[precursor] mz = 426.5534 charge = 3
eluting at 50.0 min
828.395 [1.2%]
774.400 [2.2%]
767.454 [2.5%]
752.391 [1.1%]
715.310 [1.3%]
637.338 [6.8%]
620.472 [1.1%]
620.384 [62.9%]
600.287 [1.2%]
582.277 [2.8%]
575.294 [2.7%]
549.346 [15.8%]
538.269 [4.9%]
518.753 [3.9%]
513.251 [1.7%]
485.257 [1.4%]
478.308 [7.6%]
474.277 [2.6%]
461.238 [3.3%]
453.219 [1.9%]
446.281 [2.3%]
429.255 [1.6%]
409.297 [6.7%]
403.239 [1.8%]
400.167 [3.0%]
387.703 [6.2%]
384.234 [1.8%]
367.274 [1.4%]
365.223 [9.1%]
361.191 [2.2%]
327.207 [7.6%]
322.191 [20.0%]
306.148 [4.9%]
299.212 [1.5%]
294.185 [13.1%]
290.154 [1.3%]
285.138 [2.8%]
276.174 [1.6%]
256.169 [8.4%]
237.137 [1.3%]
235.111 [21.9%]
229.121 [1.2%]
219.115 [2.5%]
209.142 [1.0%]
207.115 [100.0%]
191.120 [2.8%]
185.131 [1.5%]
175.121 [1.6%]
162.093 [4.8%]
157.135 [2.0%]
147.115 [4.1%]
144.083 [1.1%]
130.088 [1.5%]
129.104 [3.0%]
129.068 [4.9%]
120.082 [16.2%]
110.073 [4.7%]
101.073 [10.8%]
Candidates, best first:
1. GALDFHVTDFR (almost certain)
Formula: C58H84N16O17; Theoretical neutral mass: 1276.6200 Da; Mass error: +14.3 ppm; Matched intensity: 23%; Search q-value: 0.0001; Neutral mass: 1276.638 Da; Order not fixed by the main ion series: G1-A2
Fragment matches:
  175.121 y1
  322.191 y2
  219.115 y3++
  538.269 y4
  637.338 y5
  774.400 y6
  387.703 y6++
  461.238 y7++
  518.753 y8++
  575.294 y9++
  129.068 b2
  101.073 a2
  400.167 internal DFH
  485.257 internal FHVT
  513.251 internal LDFH
  110.073 imm(H)
  120.082 imm(F)

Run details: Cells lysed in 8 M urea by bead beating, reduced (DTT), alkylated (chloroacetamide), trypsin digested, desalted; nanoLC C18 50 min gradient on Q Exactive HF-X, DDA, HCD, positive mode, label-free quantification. Experimental condition: material: bacterial cells; medium: meat simulation medium; time: exponential growth phase. Cleaved with trypsin. Instrument and fragmentation method: Q Exactive HF-X, HCD.